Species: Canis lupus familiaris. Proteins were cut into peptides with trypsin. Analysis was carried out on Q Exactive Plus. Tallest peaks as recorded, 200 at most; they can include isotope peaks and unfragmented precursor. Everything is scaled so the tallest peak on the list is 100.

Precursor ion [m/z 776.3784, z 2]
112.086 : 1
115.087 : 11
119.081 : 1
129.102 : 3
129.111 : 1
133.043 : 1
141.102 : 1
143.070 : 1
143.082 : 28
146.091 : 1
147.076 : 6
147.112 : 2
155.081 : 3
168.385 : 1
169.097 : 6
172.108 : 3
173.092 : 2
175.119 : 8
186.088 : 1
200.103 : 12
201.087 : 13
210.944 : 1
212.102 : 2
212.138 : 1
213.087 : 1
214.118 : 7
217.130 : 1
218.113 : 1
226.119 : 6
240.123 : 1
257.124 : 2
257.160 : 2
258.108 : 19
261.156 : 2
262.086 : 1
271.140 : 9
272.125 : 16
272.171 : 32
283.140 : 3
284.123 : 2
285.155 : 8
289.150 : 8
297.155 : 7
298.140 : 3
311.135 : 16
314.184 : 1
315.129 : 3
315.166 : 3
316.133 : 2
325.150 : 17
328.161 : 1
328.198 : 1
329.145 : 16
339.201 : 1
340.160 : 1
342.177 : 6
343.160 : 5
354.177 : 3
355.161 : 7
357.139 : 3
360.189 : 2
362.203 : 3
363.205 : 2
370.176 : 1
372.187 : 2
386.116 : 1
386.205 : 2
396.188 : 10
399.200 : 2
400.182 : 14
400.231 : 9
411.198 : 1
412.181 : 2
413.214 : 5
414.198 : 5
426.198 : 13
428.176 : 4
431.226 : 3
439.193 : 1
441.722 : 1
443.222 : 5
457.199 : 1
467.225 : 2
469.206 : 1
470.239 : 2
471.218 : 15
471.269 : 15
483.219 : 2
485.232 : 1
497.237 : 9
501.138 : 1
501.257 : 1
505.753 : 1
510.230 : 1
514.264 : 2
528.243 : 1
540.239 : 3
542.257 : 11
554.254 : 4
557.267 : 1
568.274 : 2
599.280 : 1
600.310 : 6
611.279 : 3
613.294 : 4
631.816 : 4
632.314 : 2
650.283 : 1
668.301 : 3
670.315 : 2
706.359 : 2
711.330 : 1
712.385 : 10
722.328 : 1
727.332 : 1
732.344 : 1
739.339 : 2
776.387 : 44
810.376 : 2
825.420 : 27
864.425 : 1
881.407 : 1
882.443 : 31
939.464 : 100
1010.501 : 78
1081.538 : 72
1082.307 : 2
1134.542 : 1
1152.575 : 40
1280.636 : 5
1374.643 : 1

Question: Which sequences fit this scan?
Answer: AAEQAAAGGPQEAQPR - 0.99

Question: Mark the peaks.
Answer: 939.464 y9 | 1010.501 y10 | 1081.538 y11 | 1152.575 y12 | 272.171 y2 | 882.443 y8 | 143.082 b2 | 825.420 y7 | 258.108 internal-EQ | 311.135 internal-AEQ-H2O | 329.145 internal-AEQ | 272.125 b3 | 471.218 b5 | 471.269 y4 | 400.182 b4 | 426.198 internal-PQEA | 201.087 internal-AE | 200.103 internal-QA | 115.087 a2 | 542.257 b6 | 271.140 internal-QAA | 497.237 y10-NH3++ | 400.231 y3 | 175.119 y1 | 214.118 internal-AAA | 297.155 internal-AQP | 355.161 internal-PQE | 600.310 y5 | 226.119 internal-PQ | 342.177 internal-QAAA | 1280.636 y13 | 443.222 a5 | 631.816 y13-H2O++ | 554.254 internal-PQEAQ | 613.294 b7 | 155.081 internal-GP | 172.108 internal-QA-CO | 283.140 internal-GPQ | 632.314 y13-H2O++ M+1 | 257.124 internal-AAGG | 372.187 a4 | 670.315 b8 | 568.274 y12-NH3++ | 412.181 internal-GPQE | 514.264 a6 | 470.239 y9++ | 212.102 internal-GGP | 173.092 internal-AE-CO | 864.425 y8-H2O | 340.160 internal-GGPQ | 727.332 b9 | 441.722 y8++ | 505.753 y10++ | 732.344 y15-NH3++ | 112.086 Imm-R-NH3 | 186.088 internal-AGG